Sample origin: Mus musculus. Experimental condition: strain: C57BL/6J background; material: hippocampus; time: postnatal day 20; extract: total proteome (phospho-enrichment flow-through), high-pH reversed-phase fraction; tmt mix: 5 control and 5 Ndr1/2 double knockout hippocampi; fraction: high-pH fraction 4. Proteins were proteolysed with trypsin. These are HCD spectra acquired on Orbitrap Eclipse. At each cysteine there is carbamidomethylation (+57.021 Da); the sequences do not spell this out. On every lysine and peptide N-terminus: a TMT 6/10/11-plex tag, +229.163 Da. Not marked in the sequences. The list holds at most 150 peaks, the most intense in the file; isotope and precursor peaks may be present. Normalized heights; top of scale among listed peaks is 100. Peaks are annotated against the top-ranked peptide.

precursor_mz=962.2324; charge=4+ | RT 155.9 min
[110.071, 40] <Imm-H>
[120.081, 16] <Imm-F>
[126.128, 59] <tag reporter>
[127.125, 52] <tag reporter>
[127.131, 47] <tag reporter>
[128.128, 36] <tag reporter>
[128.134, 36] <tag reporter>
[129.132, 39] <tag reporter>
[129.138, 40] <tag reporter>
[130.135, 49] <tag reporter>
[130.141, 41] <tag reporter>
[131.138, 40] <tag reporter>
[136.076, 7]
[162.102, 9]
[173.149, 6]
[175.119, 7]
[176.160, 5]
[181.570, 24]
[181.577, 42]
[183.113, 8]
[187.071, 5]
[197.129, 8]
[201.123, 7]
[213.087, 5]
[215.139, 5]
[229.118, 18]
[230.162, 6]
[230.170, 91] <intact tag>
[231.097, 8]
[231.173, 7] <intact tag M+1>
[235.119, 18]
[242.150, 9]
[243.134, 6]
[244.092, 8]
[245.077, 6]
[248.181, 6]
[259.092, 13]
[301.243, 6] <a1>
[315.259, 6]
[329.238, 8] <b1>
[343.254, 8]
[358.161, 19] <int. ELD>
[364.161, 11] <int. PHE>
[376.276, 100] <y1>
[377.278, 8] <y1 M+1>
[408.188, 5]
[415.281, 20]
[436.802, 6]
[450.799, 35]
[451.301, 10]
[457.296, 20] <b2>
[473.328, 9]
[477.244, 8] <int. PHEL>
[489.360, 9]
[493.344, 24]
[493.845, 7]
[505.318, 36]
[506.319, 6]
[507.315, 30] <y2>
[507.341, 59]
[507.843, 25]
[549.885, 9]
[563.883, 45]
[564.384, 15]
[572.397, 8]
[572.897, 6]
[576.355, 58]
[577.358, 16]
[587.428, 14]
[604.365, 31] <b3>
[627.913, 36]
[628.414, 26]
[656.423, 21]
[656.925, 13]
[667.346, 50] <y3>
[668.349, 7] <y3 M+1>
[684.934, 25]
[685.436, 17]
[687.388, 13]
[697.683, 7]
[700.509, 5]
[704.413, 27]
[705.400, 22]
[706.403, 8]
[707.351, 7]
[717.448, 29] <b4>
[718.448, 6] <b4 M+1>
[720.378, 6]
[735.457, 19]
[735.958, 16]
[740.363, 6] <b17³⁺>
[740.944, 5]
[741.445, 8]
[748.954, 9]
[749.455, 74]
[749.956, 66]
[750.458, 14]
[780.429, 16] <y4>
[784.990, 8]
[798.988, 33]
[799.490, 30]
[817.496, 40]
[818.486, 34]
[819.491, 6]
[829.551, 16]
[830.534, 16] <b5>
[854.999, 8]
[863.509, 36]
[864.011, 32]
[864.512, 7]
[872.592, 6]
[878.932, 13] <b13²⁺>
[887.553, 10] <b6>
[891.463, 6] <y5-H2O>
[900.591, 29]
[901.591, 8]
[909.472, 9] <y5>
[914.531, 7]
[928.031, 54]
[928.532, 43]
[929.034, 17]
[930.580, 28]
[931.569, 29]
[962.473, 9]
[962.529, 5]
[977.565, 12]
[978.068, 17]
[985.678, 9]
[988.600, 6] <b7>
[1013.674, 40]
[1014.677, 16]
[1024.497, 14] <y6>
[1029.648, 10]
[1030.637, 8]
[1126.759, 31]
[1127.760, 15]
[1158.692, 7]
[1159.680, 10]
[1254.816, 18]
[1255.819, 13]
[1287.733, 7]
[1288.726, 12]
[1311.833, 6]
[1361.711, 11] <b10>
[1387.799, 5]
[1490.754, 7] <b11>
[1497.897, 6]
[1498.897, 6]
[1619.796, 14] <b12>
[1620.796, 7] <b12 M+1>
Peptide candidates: {"VQFILGTEEDEEHVPHELFTELDEICMK": 0.99}
Elemental formula: C165[13C]8H267N37[15N]2O55S2
Calculated mass: 3844.8945 Da
Mass error: +1.6 ppm
Share of listed intensity explained: 36%
Bond coverage: 18 of 27
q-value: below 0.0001
From protein: Electroneutral sodium bicarbonate exchanger 1 (Slc4a8, Q8JZR6)
Position in protein: 99-126
Neutral mass: 3844.900 Da
Residues whose order the peaks leave open: E8-D10, V14-E17, L18-L22